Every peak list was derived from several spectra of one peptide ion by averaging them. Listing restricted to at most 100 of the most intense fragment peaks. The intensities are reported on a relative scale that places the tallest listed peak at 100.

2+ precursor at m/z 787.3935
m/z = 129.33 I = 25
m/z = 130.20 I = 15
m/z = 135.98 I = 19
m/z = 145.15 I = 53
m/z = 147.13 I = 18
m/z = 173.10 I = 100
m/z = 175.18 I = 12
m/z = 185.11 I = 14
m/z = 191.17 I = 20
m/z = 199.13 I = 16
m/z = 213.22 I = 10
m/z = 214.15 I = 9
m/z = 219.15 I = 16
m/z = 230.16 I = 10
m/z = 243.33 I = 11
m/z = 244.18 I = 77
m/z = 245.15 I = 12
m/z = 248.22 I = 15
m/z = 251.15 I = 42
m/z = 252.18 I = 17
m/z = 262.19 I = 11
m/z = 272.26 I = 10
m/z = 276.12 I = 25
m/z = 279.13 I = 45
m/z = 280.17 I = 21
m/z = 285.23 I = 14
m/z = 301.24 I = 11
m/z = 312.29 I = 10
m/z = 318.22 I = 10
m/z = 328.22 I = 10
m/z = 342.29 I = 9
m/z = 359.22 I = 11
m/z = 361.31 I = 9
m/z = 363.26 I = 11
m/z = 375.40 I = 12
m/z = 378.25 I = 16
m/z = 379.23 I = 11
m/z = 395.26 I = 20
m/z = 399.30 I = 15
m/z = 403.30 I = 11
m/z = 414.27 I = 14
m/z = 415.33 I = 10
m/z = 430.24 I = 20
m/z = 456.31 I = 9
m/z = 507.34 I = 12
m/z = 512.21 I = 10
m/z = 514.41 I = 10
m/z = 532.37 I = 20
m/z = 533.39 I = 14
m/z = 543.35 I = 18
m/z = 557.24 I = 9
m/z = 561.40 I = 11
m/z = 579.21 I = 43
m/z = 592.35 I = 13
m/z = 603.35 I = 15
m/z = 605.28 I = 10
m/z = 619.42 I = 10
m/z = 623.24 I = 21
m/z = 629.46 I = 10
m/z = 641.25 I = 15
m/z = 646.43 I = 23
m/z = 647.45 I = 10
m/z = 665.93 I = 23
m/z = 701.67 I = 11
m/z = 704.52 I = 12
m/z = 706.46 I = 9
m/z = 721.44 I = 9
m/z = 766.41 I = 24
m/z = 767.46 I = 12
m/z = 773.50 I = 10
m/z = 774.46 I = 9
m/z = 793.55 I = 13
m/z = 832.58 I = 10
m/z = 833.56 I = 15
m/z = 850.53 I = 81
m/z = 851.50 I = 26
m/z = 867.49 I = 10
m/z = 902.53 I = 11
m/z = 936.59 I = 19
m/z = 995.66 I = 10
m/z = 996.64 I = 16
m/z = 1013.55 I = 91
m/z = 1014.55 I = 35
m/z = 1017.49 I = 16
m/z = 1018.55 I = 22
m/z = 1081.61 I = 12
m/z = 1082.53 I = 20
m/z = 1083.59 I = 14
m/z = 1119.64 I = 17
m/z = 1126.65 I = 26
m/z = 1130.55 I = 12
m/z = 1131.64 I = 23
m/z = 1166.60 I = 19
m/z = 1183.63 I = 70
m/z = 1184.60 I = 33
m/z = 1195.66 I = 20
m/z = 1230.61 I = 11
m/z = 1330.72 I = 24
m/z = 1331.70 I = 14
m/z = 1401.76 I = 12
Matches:
1. TAAFGLYGFNHFTK (prob. 99%)
Modified residues: none | Molecular formula: C76H104N18O19 | Calculated mass: 1572.7725 Da | Explained intensity: 47% | Stretches of unproven order: T1-A2
Assignments:
145.15  a2
147.13  y1
173.10  b2
244.18  b3
248.22  y2
363.26  a4
378.25  y3-17
395.26  y3
430.24  b5-18
507.34  y8^2+
532.37  y4
543.35  b6-18
561.40  b6
592.35  y10^2+
646.43  y5
647.45  y5 iso1
665.93  y11^2+
706.46  b7-18
793.55  y6
850.53  y7
851.50  y7 iso1
1013.55  y8
1014.55  y8 iso1
1126.65  y9
1166.60  y10-17
1183.63  y10
1184.60  y10 iso1
1330.72  y11
1331.70  y11 iso1
1401.76  y12

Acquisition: Organism of origin: Zea mays. The peptide ions were fragmented by HCD. Fragment m/z values are accurate only to about 0.5.